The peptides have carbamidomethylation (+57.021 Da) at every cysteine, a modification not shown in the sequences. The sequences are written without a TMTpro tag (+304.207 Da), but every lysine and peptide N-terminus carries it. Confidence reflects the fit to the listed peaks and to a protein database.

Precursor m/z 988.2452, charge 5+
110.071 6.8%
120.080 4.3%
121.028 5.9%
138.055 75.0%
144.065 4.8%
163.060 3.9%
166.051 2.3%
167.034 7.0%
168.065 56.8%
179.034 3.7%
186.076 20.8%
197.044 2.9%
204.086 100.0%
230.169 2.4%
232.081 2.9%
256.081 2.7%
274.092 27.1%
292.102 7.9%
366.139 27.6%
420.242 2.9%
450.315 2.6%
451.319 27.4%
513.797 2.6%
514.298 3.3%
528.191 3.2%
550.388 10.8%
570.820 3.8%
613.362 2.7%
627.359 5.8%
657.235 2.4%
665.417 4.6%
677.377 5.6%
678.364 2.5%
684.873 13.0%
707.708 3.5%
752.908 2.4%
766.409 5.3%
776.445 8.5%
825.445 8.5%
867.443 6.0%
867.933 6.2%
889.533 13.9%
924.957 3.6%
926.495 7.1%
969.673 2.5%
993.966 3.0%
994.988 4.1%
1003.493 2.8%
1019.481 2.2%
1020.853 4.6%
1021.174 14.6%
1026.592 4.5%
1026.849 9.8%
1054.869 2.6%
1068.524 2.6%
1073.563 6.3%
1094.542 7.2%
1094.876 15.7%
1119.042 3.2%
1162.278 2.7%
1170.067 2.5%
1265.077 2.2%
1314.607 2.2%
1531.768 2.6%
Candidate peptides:
1. DGSIVIHNLDYSDNGTFTCDVK plus an N-glycan near 1858 Da; its composition is open, taking the precursor as the M+1 isotope peak - 0.90
Observed mass: 4936.190 Da
Peaks accounted for: 110.071 immonium H, 120.080 immonium F, 138.055 oxonium HexNAc fragment, 144.065 oxonium HexNAc fragment, 168.065 oxonium HexNAc-2H2O, 186.076 oxonium HexNAc-H2O, 204.086 oxonium HexNAc, 366.139 oxonium HexHexNAc, 420.242 b1+, 451.319 y1+, 513.797 b7++, 514.298 b7++ M+1, 528.191 oxonium Hex2HexNAc, 550.388 y2+, 570.820 b8++, 627.359 b9++, 665.417 y3+, 677.377 b4+, 684.873 b10++, 766.409 b11++, 776.445 b5+, 825.445 y4+, 867.443 b13++, 889.533 b6+, 926.495 y5+, 994.988 b16-NH3++, 1003.493 b16++, 1026.592 b7+, 1026.849 Y0+++, 1068.524 b17-NH3++, 1073.563 y6+, 1094.542 Y1+++, 1094.876 Y1+++ M+1, 1119.042 b18-NH3++, 1265.077 b20++, 1314.607 b21++

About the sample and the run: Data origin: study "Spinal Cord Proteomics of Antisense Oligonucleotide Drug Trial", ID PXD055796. The sample is from Homo sapiens. Sample details: run type: fraction series; material: spinal cord tissue; extract: high-pH reversed-phase peptide fraction; fraction: 60. The protease here was trypsin. Acquisition details: instrument Orbitrap Astral, fragmentation HCD.